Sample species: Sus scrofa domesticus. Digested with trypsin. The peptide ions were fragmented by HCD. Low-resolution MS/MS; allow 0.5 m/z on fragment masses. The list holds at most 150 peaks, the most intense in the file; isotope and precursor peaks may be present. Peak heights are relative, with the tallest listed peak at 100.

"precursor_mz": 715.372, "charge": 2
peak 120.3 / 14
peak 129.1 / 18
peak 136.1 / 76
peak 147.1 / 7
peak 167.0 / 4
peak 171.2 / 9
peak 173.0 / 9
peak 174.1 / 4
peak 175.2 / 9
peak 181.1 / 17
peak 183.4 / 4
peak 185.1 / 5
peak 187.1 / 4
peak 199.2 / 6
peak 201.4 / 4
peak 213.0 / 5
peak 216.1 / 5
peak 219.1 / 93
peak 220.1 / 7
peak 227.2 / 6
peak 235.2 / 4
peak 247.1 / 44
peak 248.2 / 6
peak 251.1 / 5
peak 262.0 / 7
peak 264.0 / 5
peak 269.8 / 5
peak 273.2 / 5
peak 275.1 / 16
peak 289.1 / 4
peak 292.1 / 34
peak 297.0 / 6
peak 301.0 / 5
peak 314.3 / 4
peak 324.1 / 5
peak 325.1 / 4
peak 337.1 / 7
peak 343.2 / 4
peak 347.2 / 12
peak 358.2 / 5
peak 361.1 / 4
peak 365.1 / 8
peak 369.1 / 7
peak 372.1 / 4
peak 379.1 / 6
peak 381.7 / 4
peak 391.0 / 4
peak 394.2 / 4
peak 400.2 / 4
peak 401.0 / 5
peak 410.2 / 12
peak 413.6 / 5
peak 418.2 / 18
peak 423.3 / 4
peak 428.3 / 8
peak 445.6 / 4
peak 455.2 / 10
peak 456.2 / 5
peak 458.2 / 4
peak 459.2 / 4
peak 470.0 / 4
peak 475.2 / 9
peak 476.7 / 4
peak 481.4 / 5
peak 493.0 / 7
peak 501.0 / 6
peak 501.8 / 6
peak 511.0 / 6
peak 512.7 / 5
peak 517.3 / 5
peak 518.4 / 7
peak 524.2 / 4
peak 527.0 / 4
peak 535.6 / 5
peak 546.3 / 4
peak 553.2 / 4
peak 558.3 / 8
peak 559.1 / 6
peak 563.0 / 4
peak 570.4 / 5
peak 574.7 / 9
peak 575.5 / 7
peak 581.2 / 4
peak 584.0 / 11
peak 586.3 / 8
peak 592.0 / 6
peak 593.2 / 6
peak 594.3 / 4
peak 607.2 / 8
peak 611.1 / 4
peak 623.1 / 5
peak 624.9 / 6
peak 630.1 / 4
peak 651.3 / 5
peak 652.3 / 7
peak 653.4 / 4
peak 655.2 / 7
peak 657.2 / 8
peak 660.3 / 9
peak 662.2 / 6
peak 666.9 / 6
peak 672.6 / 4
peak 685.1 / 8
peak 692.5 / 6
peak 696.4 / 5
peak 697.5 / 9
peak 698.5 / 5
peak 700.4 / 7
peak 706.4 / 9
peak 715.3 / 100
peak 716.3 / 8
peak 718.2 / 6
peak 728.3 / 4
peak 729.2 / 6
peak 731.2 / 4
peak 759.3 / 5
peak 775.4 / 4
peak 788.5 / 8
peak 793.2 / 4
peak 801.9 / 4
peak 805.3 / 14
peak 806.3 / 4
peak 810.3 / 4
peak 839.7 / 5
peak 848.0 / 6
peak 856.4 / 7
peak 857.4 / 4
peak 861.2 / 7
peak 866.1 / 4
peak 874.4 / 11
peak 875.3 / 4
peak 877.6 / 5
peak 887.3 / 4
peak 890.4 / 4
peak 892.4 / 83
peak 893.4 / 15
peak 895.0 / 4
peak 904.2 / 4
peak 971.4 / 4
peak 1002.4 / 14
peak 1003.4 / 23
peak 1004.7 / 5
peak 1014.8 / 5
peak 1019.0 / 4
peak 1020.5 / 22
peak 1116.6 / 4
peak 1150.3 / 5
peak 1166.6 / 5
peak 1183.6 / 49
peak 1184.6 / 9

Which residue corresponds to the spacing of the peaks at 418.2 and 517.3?
The observed gap, 99.1, agrees with the residue mass of valine (V), 99.1.

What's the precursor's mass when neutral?
The expression (m/z − 1.00728) × 2 evaluates to 1428.729 Da.

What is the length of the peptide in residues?
A total of 13 residues.

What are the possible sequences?
FVYQSSSNVATVK - near certain, 99%

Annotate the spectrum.
147.1 y1+, 347.2 y3+, 418.2 y4+, 517.3 y5+, 805.3 y8+, 892.4 y9+, 1020.5 y10+, 1183.6 y11+, 247.1 b2+, 410.2 b3+, 1184.6 b11+, 129.1 y1-H2O+, 400.2 y4-H2O+, 874.4 y9-H2O+, 1002.4 y10-H2O+, 1003.4 y10-NH3+, 607.2 b5-H2O+, 219.1 a2+, 706.4 prec-H2O++, 136.1 imm Y, 806.3 y8+ isotope, 875.3 y9-H2O+ isotope, 893.4 y9+ isotope

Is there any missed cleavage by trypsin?
No, none.

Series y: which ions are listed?
y1, y3, y4, y5, y8, y9, y10 and y11.

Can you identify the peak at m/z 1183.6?
Peak m/z 1183.6 -> y11+: the last 11 residues (YQSSSNVATVK), charge 1+.